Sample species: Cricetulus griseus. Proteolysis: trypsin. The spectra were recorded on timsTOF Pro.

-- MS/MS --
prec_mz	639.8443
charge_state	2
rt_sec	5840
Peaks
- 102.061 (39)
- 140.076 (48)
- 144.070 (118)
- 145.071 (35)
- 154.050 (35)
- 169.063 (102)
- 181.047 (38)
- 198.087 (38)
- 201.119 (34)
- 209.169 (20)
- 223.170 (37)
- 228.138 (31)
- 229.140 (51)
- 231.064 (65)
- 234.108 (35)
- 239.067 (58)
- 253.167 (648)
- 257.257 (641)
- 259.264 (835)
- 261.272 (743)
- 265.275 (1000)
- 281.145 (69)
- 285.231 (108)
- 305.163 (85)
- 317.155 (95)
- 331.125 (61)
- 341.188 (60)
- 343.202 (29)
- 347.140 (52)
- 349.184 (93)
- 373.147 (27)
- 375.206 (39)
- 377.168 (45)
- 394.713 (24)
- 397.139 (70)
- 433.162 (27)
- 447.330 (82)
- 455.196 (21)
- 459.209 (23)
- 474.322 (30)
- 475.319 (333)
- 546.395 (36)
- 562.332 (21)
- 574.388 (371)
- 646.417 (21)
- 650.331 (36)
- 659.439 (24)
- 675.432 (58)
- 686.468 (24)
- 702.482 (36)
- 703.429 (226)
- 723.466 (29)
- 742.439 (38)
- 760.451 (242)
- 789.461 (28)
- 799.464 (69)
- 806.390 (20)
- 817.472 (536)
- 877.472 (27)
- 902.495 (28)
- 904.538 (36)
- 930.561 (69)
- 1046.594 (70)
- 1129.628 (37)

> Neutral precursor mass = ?
1277.674 Da, i.e. (m/z − 1.00728) × 2.

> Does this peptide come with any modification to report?
Yes. Modification list: a TMTpro tag on the N-terminus.

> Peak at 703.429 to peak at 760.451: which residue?
The peaks are 57.022 apart, matching glycine (G) with residue mass 57.021.

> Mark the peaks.
y(2)	234.11
y(3)-18	331.13
b(2)	475.32
a(3)	546.40
b(3)	574.39
a(4)	675.43
b(4)	703.43
b(5)-18	742.44
b(5)	760.45
b(6)-18	799.46
b(6)	817.47
b(7)	930.56

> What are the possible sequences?
[TMTpro]-GLVEGGLDTN
Confidence in the match: 99%

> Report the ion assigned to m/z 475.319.
The m/z 475.319 peak is b(2), meaning the first 2 residues (GL), charge 1+.